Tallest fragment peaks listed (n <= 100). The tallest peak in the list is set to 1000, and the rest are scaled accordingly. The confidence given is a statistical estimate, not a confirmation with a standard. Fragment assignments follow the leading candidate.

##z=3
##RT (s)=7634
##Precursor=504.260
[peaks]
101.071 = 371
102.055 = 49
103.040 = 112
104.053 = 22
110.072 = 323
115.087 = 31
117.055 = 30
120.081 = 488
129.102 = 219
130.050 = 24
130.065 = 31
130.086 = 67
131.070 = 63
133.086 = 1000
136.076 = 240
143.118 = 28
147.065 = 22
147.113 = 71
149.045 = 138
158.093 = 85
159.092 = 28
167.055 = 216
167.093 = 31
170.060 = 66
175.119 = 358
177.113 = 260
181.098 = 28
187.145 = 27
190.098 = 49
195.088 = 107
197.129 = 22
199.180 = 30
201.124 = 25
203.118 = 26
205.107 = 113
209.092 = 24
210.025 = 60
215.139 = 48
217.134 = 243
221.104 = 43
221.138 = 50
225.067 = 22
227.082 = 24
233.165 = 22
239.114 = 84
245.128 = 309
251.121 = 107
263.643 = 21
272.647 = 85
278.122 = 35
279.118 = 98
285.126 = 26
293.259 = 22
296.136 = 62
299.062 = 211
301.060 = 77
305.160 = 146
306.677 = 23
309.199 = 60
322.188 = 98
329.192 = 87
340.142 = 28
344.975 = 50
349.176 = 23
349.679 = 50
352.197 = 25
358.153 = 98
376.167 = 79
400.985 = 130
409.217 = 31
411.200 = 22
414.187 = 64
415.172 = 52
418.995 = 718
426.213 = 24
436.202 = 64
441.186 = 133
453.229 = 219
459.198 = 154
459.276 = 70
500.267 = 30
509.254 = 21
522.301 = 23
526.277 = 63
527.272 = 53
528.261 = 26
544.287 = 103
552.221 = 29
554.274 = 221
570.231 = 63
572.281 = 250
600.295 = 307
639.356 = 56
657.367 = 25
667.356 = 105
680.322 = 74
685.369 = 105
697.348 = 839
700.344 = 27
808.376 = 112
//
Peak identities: y(1) = 175.119; y(2) = 322.188; y(3) = 453.229; y(4) = 600.295; y(5) = 697.348; y(5)²⁺ = 349.176; b(3) = 358.153; b(4) = 459.198; b(5) = 572.281; b(6) = 685.369; y(1)-NH3 = 158.093; y(2)-NH3 = 305.160; y(3)-NH3 = 436.202; y(5)-NH3 = 680.322; y(6)-NH3 = 808.376; b(3)-H2O = 340.142; b(4)-H2O = 441.186; b(5)-H2O = 554.274; b(6)-H2O = 667.356; a(5) = 544.287; a(6) = 657.367; internal-GHT = 296.136; internal-HTL = 352.197; internal-PFM = 376.167; internal-GHTL = 409.217; imm(Q) = 101.071; imm(M) = 104.053; imm(H) = 110.072; imm(F) = 120.081; imm(Y) = 136.076; y(5)²⁺ iso1 = 349.679
Assignment: YGHTLIQPFMFR picked at isotope +1
Assignment confidence: 90%
Modified residues: none
Molecular formula: C72H104N18O16S
Matched intensity: 46%
Order taken from the database: Y1-H3

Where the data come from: The sample was obtained from Homo sapiens. Experimental condition: material: peripheral blood mononuclear cells; treatment: untreated control; extract: cytoplasmic proteins; method: LC-MS/MS, Q Exactive. The proteins had been digested by trypsin. Fragmentation used: HCD.